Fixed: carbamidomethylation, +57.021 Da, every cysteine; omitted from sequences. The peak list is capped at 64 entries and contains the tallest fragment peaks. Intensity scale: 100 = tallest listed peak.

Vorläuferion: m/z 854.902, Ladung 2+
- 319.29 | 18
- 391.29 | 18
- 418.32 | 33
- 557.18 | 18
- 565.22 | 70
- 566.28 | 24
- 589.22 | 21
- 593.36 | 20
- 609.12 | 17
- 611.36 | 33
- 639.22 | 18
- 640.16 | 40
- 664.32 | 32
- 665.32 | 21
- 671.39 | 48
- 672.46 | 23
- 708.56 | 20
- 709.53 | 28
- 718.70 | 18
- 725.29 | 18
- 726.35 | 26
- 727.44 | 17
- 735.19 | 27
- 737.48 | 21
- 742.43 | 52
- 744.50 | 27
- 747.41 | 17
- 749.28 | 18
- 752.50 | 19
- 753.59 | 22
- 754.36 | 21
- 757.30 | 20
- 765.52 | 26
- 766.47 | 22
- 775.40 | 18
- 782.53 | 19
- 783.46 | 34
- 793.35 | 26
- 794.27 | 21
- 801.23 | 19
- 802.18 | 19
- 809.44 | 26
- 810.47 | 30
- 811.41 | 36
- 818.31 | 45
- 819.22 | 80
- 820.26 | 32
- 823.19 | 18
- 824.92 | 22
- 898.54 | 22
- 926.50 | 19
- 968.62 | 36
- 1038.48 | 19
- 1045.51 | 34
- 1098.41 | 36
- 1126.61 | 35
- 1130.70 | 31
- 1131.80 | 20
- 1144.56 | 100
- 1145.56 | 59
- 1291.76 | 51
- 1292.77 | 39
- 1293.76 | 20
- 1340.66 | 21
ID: TAPVLETADFVSSWGE
Conf.: 90%
Mods: none
Calculated mass: 1707.7992 Da
Peaks accounted for: 391.29 (y(3)), 565.22 (y(5)), 566.28 (y(5) iso1), 593.36 (b(6)-18), 611.36 (b(6)), 664.32 (y(6)), 765.52 (b(8)-18), 783.46 (b(8)), 793.35 (y(7)-18), 811.41 (y(7)), 898.54 (b(9)), 926.50 (y(8)), 1045.51 (b(10)), 1098.41 (y(10)), 1126.61 (b(11)-18), 1144.56 (b(11)), 1145.56 (b(11) iso1), 1340.66 (y(12))

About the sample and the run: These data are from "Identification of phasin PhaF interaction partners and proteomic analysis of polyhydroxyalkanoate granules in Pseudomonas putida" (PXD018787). Organism of origin: Pseudomonas putida KT2440. Conditions of this sample: strain: KT2440; material: PHA granules; medium: M63 nitrogen-limited minimal medium with 15 mM sodium octanoate; time: 24 hours; extract: sucrose gradient granule isolation. The peptides result from digestion with trypsin. MS instrument: LTQ Orbitrap Velos | fragmentation: CID. Fragment tolerance: 0.5 m/z.